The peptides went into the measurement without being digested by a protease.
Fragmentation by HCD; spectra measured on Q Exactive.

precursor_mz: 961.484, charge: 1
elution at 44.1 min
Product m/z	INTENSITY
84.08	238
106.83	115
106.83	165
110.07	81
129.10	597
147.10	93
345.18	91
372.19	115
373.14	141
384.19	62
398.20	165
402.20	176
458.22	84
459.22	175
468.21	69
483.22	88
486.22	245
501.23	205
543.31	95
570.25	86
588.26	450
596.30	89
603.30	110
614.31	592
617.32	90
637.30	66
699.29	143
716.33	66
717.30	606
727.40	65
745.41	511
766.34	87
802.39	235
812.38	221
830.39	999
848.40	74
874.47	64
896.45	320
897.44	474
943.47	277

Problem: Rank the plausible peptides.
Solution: SEKGGEELL
How sure: near certain, 99%
Also possible: nothing close

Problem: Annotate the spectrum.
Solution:
84.08	immonium K-NH3
345.18	b3
372.19	int EKGG
373.14	int GGEE
384.19	b4-H2O
402.20	b4
459.22	b5
570.25	b6-H2O
588.26	b6
617.32	y6
699.29	b7-H2O
717.30	b7
727.40	y7-H2O
745.41	y7
802.39	a8
812.38	b8-H2O
830.39	b8
943.47	precursor-H2O